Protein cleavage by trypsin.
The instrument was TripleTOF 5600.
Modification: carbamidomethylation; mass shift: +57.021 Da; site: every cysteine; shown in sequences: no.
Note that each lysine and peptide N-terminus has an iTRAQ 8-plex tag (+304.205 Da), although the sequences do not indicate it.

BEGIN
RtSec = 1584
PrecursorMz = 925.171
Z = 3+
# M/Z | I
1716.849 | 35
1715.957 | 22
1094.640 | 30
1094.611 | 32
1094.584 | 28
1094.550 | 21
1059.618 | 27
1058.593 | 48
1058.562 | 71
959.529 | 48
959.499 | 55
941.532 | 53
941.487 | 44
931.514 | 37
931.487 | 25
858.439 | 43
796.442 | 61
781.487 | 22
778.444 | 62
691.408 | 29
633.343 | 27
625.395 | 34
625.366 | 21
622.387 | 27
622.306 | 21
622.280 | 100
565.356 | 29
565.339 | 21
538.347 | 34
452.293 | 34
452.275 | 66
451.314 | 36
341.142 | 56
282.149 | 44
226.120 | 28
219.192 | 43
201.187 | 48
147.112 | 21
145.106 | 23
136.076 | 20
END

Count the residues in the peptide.
21 residues.

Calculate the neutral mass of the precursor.
2772.491 Da; that is (m/z − 1.00728) times 3.

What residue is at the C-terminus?
The residue is lysine (K).

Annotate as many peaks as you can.
451.314 y1 +K; 538.347 y2 +S; 781.487 y5 +GVS; 1094.611 y8 +PDT; 858.439 y14^2; 452.275 b1 +F; 565.356 b2 +L; 622.387 b3 +G; 796.442 b5 +SS; 959.499 b6 +Y; 1058.593 b7 +V; 691.408 b4-18; 778.444 b5-18; 941.487 b6-18; 931.514 a6; 341.142 internal PQD; 622.280 internal PPSPQD; 136.076 imm(Y)

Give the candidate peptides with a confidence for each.
FLGSSYVPPSPQDPDTGVSSK
Reliability: confident